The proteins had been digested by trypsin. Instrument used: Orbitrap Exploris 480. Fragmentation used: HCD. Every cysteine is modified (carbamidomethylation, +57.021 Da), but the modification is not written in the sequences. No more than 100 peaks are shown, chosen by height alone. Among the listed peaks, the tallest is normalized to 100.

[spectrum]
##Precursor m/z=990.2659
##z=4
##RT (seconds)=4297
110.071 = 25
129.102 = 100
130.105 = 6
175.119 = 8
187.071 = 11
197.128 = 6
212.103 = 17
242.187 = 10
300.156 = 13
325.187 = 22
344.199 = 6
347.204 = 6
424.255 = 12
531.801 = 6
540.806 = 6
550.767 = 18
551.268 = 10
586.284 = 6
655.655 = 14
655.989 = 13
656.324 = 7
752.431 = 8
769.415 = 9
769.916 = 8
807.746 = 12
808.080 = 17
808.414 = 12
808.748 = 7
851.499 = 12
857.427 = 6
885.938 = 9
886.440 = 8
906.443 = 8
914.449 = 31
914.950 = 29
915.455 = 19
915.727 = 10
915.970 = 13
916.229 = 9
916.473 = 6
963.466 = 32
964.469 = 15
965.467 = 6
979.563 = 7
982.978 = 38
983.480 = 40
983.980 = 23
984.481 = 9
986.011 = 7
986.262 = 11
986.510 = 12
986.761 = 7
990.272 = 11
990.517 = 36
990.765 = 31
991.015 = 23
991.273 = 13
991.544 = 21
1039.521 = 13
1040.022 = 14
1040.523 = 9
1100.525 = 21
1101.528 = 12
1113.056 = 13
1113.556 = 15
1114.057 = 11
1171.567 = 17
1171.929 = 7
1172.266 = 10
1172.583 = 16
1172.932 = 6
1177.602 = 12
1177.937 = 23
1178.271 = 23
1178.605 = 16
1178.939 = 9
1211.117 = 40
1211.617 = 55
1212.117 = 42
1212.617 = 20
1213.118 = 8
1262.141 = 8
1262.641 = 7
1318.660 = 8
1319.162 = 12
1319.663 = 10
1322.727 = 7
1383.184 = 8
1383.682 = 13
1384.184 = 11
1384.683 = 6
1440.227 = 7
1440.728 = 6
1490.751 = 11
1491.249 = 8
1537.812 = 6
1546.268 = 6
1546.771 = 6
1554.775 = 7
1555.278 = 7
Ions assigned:
* 110.071 = imm H
* 175.119 = y1
* 187.071 = b2
* 197.128 = internal PV
* 212.103 = internal PN
* 242.187 = internal IK
* 300.156 = b3
* 325.187 = internal PNL
* 344.199 = internal PVF
* 347.204 = y3
* 424.255 = internal PNLV
* 531.801 = b10-H2O++
* 540.806 = b10++
* 550.767 = y10++
* 551.268 = y10++ isotope
* 586.284 = y11++
* 655.655 = y19+++
* 655.989 = y19+++ isotope
* 656.324 = y19+++ 2nd isotope
* 752.431 = b7
* 769.415 = b14++
* 769.916 = b14++ isotope
* 807.746 = y23+++
* 808.080 = y23+++ isotope
* 808.414 = y23+++ 2nd isotope
* 808.748 = y23+++ 3rd isotope
* 851.499 = b8
* 857.427 = y16++
* 885.938 = y17++
* 886.440 = y17++ isotope
* 906.443 = y8
* 914.449 = y18++
* 914.950 = y18++ isotope
* 915.455 = y18++ 2nd isotope
* 963.466 = y9
* 964.469 = y9 isotope
* 965.467 = y9 2nd isotope
* 979.563 = b9
* 982.978 = y19++
* 983.480 = y19++ isotope
* 983.980 = y19++ 2nd isotope
* 984.481 = y19++ 3rd isotope
* 986.011 = p-NH3++++
* 986.262 = p-NH3++++ isotope
* 986.510 = p-NH3++++ 2nd isotope
* 986.761 = p-NH3++++ 3rd isotope
* 990.272 = p++++
* 990.517 = p++++ isotope
* 990.765 = p++++ 2nd isotope
* 991.015 = p++++ 3rd isotope
* 1039.521 = y20++
* 1040.022 = y20++ isotope
* 1040.523 = y20++ 2nd isotope
* 1100.525 = y10
* 1101.528 = y10 isotope
* 1113.056 = y21++
* 1113.556 = y21++ isotope
* 1114.057 = y21++ 2nd isotope
* 1171.567 = y11
* 1177.602 = y33+++
* 1177.937 = y33+++ isotope
* 1178.271 = y33+++ 2nd isotope
* 1178.605 = y33+++ 3rd isotope
* 1211.117 = y23++
* 1211.617 = y23++ isotope
* 1212.117 = y23++ 2nd isotope
* 1212.617 = y23++ 3rd isotope
* 1318.660 = y25++
* 1319.162 = y25++ isotope
* 1319.663 = y25++ 2nd isotope
* 1322.727 = b12
* 1383.184 = y26++
* 1383.682 = y26++ isotope
* 1384.184 = y26++ 2nd isotope
* 1384.683 = y26++ 3rd isotope
* 1537.812 = b14
Leading candidate: DAIKPNLVQTLENTPVFIHGGPFANIAHGCNSVVATR (confident)
Formula: C175H277N51O52S
Theoretical neutral mass: 3957.0319 Da
Precursor mass error: +0.6 ppm
Backbone bonds with an ion: 22 of 36
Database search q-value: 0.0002